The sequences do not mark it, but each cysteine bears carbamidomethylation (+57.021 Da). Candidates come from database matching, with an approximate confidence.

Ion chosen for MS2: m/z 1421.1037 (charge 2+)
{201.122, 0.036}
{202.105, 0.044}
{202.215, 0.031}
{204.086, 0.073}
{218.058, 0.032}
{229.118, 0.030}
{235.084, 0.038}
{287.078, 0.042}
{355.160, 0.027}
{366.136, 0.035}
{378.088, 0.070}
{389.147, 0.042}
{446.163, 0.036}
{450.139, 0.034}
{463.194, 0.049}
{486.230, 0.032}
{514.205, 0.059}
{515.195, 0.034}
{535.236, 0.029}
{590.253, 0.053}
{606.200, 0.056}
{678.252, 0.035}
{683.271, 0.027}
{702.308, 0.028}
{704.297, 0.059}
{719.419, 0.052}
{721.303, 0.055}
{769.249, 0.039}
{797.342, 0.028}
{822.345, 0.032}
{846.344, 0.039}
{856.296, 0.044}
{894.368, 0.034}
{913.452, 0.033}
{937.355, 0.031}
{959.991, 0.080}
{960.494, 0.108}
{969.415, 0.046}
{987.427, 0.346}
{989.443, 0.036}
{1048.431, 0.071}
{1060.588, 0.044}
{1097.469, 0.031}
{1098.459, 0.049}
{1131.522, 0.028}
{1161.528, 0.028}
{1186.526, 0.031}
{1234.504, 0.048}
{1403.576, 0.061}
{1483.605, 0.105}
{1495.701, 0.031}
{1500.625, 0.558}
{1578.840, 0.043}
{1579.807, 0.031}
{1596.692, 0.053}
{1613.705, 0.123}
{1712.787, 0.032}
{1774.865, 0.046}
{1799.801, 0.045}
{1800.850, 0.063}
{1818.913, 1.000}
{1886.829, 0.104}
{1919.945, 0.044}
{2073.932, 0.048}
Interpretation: DLCGCYSVSSVLPGCAQPWNHGETF
Match confidence: 99%
Other contenders: none close
Elemental formula: C122H177N33O40S3
Mass error: -2.3 ppm
Share of listed intensity explained: 47%
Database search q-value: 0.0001
Peptide ends: one end was not made by the enzyme
Residues the ladder does not order: D1-L2, G14-C15, A16-Q17, P18-W19, H21-F25
Labelled peaks:
{201.122, 0.036} "a2"
{202.105, 0.044} "unassigned"
{202.215, 0.031} "unassigned"
{204.086, 0.073} "unassigned"
{218.058, 0.032} "int. CG"
{229.118, 0.030} "b2"
{235.084, 0.038} "unassigned"
{287.078, 0.042} "unassigned"
{355.160, 0.027} "unassigned"
{366.136, 0.035} "unassigned"
{378.088, 0.070} "int. CGC"
{389.147, 0.042} "b3"
{446.163, 0.036} "b4"
{450.139, 0.034} "unassigned"
{463.194, 0.049} "unassigned"
{486.230, 0.032} "unassigned"
{514.205, 0.059} "int. PGCAQ"
{515.195, 0.034} "unassigned"
{535.236, 0.029} "int. PWNH"
{590.253, 0.053} "y5"
{606.200, 0.056} "b5"
{678.252, 0.035} "unassigned"
{683.271, 0.027} "unassigned"
{702.308, 0.028} "unassigned"
{704.297, 0.059} "y6"
{719.419, 0.052} "unassigned"
{721.303, 0.055} "int. PWNHGE"
{769.249, 0.039} "b6"
{797.342, 0.028} "unassigned"
{822.345, 0.032} "unassigned"
{846.344, 0.039} "unassigned"
{856.296, 0.044} "b7"
{894.368, 0.034} "unassigned"
{913.452, 0.033} "unassigned"
{937.355, 0.031} "b8-18"
{959.991, 0.080} "unassigned"
{960.494, 0.108} "unassigned"
{969.415, 0.046} "y8-18"
{987.427, 0.346} "y8"
{989.443, 0.036} "unassigned"
{1048.431, 0.071} "unassigned"
{1060.588, 0.044} "unassigned"
{1097.469, 0.031} "y9-18"
{1098.459, 0.049} "y9-17"
{1131.522, 0.028} "unassigned"
{1161.528, 0.028} "unassigned"
{1186.526, 0.031} "y10"
{1234.504, 0.048} "unassigned"
{1403.576, 0.061} "y12"
{1483.605, 0.105} "y13-17"
{1495.701, 0.031} "unassigned"
{1500.625, 0.558} "y13"
{1578.840, 0.043} "unassigned"
{1579.807, 0.031} "unassigned"
{1596.692, 0.053} "y14-17"
{1613.705, 0.123} "y14"
{1712.787, 0.032} "y15"
{1774.865, 0.046} "unassigned"
{1799.801, 0.045} "y16"
{1800.850, 0.063} "unassigned"
{1818.913, 1.000} "unassigned"
{1886.829, 0.104} "y17"
{1919.945, 0.044} "unassigned"
{2073.932, 0.048} "unassigned"

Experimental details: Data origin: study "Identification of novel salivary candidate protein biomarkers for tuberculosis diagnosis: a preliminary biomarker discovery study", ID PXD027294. The sample was prepared from Homo sapiens. Enzymatic digestion was performed using trypsin. Note that the data were acquired on Q Exactive with HCD fragmentation.